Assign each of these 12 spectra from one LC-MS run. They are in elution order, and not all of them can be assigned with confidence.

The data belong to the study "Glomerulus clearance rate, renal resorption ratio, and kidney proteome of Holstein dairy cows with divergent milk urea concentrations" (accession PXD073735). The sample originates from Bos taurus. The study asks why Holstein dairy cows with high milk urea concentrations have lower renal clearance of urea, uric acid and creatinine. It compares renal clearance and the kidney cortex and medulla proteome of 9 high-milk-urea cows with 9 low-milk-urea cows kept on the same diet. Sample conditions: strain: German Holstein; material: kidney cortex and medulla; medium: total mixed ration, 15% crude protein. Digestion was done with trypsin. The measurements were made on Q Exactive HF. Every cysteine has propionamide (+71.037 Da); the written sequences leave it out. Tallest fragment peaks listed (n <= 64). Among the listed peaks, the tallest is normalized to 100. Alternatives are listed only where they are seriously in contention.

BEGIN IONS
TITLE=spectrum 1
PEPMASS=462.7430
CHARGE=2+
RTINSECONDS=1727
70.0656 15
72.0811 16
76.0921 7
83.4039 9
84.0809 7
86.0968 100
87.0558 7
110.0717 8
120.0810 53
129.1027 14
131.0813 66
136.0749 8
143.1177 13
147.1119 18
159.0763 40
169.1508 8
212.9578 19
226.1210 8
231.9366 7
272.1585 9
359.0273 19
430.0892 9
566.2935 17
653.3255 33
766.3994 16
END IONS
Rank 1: SALSSNAFK
Confidence in the match: 0.98
Other candidates: none close
From protein: Peroxisomal 2,4-dienoyl-CoA reductase [(3E)-enoyl-CoA-producing] (DECR2, Q3ZBW6); Position in protein: 123-131; Specificity: one end was not made by the enzyme; Stretches of unproven order: S1-A2, S5-F8
Assignments:
m/z 84.0809: imm. K-NH3
m/z 86.0968: imm. L/I
m/z 87.0558: imm. N
m/z 120.0810: imm. F
m/z 129.1027: y1-H2O
m/z 131.0813: a2
m/z 147.1119: y1
m/z 159.0763: b2
m/z 272.1585: b3
m/z 566.2935: y5
m/z 653.3255: y6
m/z 766.3994: y7

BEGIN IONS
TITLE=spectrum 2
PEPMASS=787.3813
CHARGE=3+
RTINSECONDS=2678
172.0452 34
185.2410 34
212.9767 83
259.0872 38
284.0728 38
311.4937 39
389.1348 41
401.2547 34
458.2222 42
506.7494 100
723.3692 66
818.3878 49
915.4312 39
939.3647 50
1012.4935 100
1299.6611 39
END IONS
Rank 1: VEEGEPSVSPPAPAPPPATDSAEK selected as M+1
Confidence in the match: 0.60
Other candidates: another sequence or form (0.40)
Assignments:
m/z 458.2222: y9^2
m/z 506.7494: y10^2
m/z 723.3692: y15^2
m/z 818.3878: y8
m/z 915.4312: y9
m/z 1012.4935: y10

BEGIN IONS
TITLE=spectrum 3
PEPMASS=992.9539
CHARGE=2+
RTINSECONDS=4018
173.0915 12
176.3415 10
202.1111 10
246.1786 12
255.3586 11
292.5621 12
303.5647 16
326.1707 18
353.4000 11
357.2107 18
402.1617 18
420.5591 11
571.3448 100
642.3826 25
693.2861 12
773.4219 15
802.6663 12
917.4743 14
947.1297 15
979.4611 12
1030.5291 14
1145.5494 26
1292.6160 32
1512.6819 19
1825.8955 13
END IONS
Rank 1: TANDAGYFDNE[Methyl]MAPVEVK
Confidence in the match: 0.85
Other candidates: another sequence or form (0.15)
From protein: 3-ketoacyl-CoA thiolase, mitochondrial (ACAA2, Q3T0R7); Position in protein: 192-209; Stretches of unproven order: T1-A2, N3-D4, A5-Y7, N10-E11, P14-E16, V17-K18
Assignments:
m/z 173.0915: b2
m/z 246.1786: y2
m/z 326.1707: int(PVE)
m/z 357.2107: y3-H2O
m/z 402.1617: b4
m/z 571.3448: y5
m/z 642.3826: y6
m/z 693.2861: b7
m/z 773.4219: y7
m/z 1030.5291: y9
m/z 1145.5494: y10
m/z 1292.6160: y11

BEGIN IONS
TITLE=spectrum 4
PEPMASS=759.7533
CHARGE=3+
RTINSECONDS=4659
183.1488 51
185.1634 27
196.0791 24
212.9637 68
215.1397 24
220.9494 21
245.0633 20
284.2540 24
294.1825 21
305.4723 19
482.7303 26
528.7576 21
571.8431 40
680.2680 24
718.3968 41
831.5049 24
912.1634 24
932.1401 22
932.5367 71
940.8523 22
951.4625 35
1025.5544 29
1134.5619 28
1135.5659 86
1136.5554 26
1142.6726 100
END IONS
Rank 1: VIAEHANDTLAPITLNTITAAK
Confidence in the match: 0.60
Other candidates: another sequence or form (0.40)
Assignments:
m/z 185.1634: a2
m/z 215.1397: int(TL)
m/z 571.8431: y11^2
m/z 718.3968: y7
m/z 831.5049: y8
m/z 932.5367: y9
m/z 951.4625: b9
m/z 1135.5659: b11
m/z 1142.6726: y11

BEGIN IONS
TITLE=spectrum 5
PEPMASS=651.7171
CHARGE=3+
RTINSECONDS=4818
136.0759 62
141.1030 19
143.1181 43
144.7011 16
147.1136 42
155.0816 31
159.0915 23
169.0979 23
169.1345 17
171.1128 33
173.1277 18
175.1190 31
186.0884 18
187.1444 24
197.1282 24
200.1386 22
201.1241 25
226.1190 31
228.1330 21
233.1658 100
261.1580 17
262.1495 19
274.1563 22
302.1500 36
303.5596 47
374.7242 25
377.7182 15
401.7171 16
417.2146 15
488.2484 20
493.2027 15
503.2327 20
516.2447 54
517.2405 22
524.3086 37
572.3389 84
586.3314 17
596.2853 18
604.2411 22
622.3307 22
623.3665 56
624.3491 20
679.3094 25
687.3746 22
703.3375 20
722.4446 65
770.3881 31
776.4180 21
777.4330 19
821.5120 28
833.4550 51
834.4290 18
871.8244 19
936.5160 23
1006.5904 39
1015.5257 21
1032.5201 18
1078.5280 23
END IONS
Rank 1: VALQHNIGIGGAVVVTLYK selected as M+1
Confidence in the match: 0.90
Other candidates: none close
From protein: Sterol carrier protein 2 (SCP2, P07857); Position in protein: 385-403; Stretches of unproven order: V1-A2, L3-G8, G10-A12, T16-Y18
Assignments:
m/z 136.0759: imm. Y
m/z 143.1181: a2
m/z 147.1136: y1
m/z 171.1128: b2
m/z 186.0884: int(GGA)
m/z 228.1330: int(GIG)
m/z 524.3086: y4
m/z 722.4446: y6
m/z 821.5120: y7
m/z 833.4550: b8
m/z 1006.5904: y10

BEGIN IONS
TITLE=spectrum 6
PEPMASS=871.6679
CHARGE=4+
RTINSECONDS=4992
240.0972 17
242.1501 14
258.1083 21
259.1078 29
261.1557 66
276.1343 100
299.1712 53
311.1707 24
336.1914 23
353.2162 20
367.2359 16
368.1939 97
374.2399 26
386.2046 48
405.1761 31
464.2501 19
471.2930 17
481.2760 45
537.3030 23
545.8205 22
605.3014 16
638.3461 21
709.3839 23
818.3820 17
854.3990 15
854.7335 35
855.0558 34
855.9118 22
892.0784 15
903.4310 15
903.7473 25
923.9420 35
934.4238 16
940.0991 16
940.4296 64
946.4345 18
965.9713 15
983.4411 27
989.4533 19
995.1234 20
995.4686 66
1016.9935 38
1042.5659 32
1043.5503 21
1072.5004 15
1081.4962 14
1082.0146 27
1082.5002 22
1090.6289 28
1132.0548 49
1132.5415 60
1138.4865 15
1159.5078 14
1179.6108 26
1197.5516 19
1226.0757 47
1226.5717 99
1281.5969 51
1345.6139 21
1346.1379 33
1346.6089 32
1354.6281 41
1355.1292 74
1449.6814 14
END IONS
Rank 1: GLQSIFQEQGMTESVHTWQDHGYLATYINK selected as M+2
Confidence in the match: 0.95
Other candidates: none close
From protein: Spermine synthase (SMS, Q3SZA5); Position in protein: 25-54; Stretches of unproven order: G1-Q3, F6-Q7, E8-Q9, T12-E13, S14-V15, H16-D20, G22-L24, N29-K30
Assignments:
m/z 240.0972: int(QE-H2O)
m/z 242.1501: int(LQ)
m/z 258.1083: int(QE)
m/z 261.1557: y2
m/z 276.1343: int(FQ)
m/z 299.1712: b3
m/z 311.1707: y5-NH3^2
m/z 368.1939: b4-H2O
m/z 374.2399: y3
m/z 386.2046: b4
m/z 405.1761: int(FQE)
m/z 481.2760: b5-H2O
m/z 537.3030: y4
m/z 638.3461: y5
m/z 709.3839: y6
m/z 903.4310: y23^3
m/z 923.9420: y15^2
m/z 995.1234: y25^3
m/z 1016.9935: y17^2
m/z 1042.5659: y9
m/z 1072.5004: y18-H2O^2
m/z 1132.0548: y19^2
m/z 1179.6108: y10
m/z 1197.5516: y20^2
m/z 1226.0757: y21^2
m/z 1226.5717: y21^2 13C
m/z 1281.5969: y22-NH3^2
m/z 1345.6139: y23-H2O^2
m/z 1354.6281: y23^2
m/z 1355.1292: y23^2 13C
m/z 1449.6814: b13

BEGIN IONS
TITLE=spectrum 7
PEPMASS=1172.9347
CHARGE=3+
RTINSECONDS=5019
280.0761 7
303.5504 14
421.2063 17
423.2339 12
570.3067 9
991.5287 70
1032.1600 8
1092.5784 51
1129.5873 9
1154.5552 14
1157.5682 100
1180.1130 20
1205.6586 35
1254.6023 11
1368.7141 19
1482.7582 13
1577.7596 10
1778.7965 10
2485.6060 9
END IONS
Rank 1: VNTQRPFNAEPPPELLTENYITPNPIFFTR selected as M+1
Confidence in the match: 0.90
Other candidates: none close
From protein: Sulfite oxidase, mitochondrial (SUOX, Q3MHX0); Position in protein: 190-219; Stretches of unproven order: V1-E10, P12-E14, L15-E18, P23-I26, F28-R30
Assignments:
m/z 421.2063: int(EPPP)
m/z 423.2339: y3
m/z 570.3067: y4
m/z 991.5287: y8
m/z 1092.5784: y9
m/z 1157.5682: b10
m/z 1180.1130: y20^2
m/z 1205.6586: y10
m/z 1254.6023: b11
m/z 1368.7141: y11
m/z 1482.7582: y12
m/z 1577.7596: b14

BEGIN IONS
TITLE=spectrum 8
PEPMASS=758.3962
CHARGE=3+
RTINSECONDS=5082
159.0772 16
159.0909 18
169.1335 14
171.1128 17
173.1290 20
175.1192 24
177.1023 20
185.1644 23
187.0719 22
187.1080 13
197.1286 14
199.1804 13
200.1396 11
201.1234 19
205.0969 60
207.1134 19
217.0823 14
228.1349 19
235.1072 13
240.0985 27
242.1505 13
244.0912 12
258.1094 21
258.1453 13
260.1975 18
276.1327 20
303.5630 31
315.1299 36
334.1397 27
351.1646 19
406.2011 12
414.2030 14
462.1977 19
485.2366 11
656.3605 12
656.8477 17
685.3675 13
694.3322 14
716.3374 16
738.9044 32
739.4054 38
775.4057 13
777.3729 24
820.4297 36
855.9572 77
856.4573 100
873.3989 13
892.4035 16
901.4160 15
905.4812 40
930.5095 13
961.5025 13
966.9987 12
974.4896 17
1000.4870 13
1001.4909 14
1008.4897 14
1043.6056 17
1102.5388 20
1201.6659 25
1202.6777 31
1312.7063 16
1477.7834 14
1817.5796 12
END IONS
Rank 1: FGEQVAYFQSALDKLNEAIK selected as M+2
Confidence in the match: 0.99
Other candidates: none close
From protein: Tyrosine-protein phosphatase non-receptor type 23 (PTPN23, E1BIU7); Position in protein: 266-285; Stretches of unproven order: F1-G2, F8-Q9, S10-A11, D13-A18, I19-K20
Assignments:
m/z 177.1023: a2
m/z 205.0969: b2
m/z 260.1975: y2
m/z 315.1299: int(GEQ)
m/z 334.1397: b3
m/z 462.1977: b4
m/z 656.3605: y12-H2O^2
m/z 656.8477: y12-NH3^2
m/z 738.9044: y13^2
m/z 739.4054: y13^2 13C
m/z 820.4297: y14^2
m/z 855.9572: y15^2
m/z 856.4573: y15^2 13C
m/z 905.4812: y16^2
m/z 930.5095: y8
m/z 1043.6056: y9
m/z 1201.6659: y11
m/z 1202.6777: y11 13C
m/z 1312.7063: y12-NH3

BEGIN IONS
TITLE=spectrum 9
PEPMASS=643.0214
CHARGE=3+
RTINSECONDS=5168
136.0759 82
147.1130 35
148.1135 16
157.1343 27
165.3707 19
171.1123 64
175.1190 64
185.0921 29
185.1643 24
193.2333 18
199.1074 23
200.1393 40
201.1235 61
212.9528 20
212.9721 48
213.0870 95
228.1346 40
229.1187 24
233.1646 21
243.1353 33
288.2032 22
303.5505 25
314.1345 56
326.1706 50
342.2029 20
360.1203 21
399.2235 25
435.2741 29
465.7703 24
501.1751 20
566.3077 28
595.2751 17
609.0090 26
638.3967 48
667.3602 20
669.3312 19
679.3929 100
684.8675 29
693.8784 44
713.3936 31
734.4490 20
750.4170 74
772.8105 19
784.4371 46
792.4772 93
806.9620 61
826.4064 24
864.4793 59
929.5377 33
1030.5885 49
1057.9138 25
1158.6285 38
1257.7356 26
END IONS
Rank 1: TPDLIEVQTHIIMFLR selected as M+1
Confidence in the match: 0.99
Other candidates: none close
From protein: Hydroxylysine kinase (HYKK, A5PJU6); Position in protein: 77-92; Stretches of unproven order: none
Assignments:
m/z 171.1123: a2
m/z 175.1190: y1
m/z 185.0921: int(PD-CO)
m/z 199.1074: b2
m/z 200.1393: int(VQ-CO)
m/z 201.1235: int(DL-CO)
m/z 213.0870: int(PD)
m/z 228.1346: int(VQ)
m/z 229.1187: int(DL)
m/z 243.1353: int(IE)
m/z 288.2032: y2
m/z 314.1345: b3
m/z 326.1706: int(PDL)
m/z 342.2029: int(DLI)
m/z 435.2741: y3
m/z 566.3077: y4
m/z 609.0090: y15^3
m/z 667.3602: int(PDLIEV)
m/z 679.3929: y5
m/z 684.8675: y11-H2O^2
m/z 693.8784: y11^2
m/z 750.4170: y12^2
m/z 792.4772: y6
m/z 806.9620: y13^2
m/z 864.4793: y14^2
m/z 929.5377: y7
m/z 1030.5885: y8
m/z 1158.6285: y9
m/z 1257.7356: y10

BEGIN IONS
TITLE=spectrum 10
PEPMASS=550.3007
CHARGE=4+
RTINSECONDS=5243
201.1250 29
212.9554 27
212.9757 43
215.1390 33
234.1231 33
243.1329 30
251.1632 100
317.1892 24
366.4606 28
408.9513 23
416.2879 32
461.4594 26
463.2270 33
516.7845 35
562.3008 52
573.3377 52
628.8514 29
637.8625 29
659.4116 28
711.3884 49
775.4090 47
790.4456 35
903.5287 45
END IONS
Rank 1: LPHDVVNFEIELMKDLGVK selected as M+2
Confidence in the match: 0.99
Other candidates: none close
From protein: Dihydropyrimidine dehydrogenase [NADP(+)] (DPYD, F1N549); Position in protein: 236-254; Stretches of unproven order: L1-D4, V6-N7, K14-D15, L16-K19
Assignments:
m/z 215.1390: int(EI-CO)
m/z 243.1329: int(EI)
m/z 416.2879: y4
m/z 463.2270: b4
m/z 516.7845: y9^2
m/z 562.3008: b5
m/z 573.3377: y10^2
m/z 628.8514: y11-H2O^2
m/z 637.8625: y11^2
m/z 659.4116: y6
m/z 711.3884: y12^2
m/z 775.4090: b7
m/z 790.4456: y7
m/z 903.5287: y8

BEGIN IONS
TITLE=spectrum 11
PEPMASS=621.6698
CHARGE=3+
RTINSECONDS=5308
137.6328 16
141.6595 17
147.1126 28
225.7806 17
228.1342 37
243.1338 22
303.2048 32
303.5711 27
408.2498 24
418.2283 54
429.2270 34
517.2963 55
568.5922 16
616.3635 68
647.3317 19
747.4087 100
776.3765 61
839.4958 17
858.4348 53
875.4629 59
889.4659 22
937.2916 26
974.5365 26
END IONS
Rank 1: LGFSE[Methyl]VELVQMVVDGVK
Confidence in the match: 0.65
Other candidates: LGFSEVE[Methyl]LVQMVVDGVK (0.20); another sequence or form (0.15)
From protein: Creatine kinase B-type (CKB, Q5EA61); Position in protein: 342-358
Assignments (top candidate):
m/z 147.1126: y1
m/z 228.1342: int(VQ)
m/z 243.1338: int(E[Methyl]V)
m/z 303.2048: y3
m/z 418.2283: y4
m/z 429.2270: y8-H2O^2
m/z 517.2963: y5
m/z 616.3635: y6
m/z 647.3317: b6
m/z 747.4087: y7
m/z 776.3765: b7
m/z 858.4348: y8-NH3
m/z 875.4629: y8
m/z 889.4659: b8
m/z 974.5365: y9

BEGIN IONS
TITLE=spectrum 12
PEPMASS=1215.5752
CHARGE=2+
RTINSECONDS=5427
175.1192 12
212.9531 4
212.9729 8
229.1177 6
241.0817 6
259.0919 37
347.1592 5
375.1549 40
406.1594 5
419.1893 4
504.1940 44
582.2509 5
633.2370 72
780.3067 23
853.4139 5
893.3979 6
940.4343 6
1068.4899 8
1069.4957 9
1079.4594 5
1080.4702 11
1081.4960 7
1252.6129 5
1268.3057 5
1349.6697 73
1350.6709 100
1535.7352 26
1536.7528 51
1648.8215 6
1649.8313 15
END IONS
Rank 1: EFVEEFIWPAIQ[Deamidated]SSALYEDR
Confidence in the match: 0.80
Other candidates: another sequence or form (0.20)
Assignments:
m/z 175.1192: y1
m/z 375.1549: int(Q[Deamidated]SSA)
m/z 419.1893: y3
m/z 582.2509: y4
m/z 853.4139: y7
m/z 940.4343: y8
m/z 1069.4957: y9
m/z 1350.6709: y12
m/z 1536.7528: y13
m/z 1649.8313: y14